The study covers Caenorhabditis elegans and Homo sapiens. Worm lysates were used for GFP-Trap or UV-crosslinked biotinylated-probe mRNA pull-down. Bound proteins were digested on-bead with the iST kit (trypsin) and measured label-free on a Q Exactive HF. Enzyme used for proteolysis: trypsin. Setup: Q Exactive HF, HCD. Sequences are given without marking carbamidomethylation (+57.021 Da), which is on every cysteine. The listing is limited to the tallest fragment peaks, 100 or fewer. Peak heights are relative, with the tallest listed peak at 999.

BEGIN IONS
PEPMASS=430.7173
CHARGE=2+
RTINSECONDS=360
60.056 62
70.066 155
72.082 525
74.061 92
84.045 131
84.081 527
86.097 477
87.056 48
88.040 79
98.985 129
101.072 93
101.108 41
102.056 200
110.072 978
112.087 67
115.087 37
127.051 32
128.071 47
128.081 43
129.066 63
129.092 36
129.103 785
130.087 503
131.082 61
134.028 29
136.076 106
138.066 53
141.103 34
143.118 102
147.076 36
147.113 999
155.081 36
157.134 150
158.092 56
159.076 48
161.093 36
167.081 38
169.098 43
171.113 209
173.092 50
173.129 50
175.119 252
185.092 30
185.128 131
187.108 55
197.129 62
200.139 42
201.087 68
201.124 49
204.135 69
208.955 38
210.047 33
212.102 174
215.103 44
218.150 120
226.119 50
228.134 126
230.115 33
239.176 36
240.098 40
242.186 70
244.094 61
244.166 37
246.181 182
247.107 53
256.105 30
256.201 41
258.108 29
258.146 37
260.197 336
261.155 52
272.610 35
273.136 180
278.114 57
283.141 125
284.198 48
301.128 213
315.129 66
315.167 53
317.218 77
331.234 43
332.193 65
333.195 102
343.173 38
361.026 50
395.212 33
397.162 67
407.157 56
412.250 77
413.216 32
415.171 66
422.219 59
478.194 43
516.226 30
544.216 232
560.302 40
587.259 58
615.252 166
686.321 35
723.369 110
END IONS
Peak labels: 147.113 y1; 110.072 Imm-H; 129.103 y1-H2O; 84.081 Imm-K-NH3; 72.082 Imm-V; 130.087 y1-NH3; 544.216 b4; 301.128 b2; 102.056 Imm-E; 246.181 y2; 273.136 a2; 615.252 b5; 84.045 Imm-E-H2O; 723.369 y6; 136.076 Imm-Y; 317.218 y3; 397.162 b3-H2O; 415.171 b3; 315.129 int. NEA; 587.259 a5; 407.157 int. YNE; 87.056 Imm-N; 478.194 int. YNEA; 101.108 Imm-K; 560.302 y5; 272.610 b4++
Putative IDs:
* HYNEAVK (99%)
Mass error: +1.4 ppm
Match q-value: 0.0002
Protein's organism: Caenorhabditis elegans
Measured neutral mass: 859.420 Da
Stretches of unproven order: none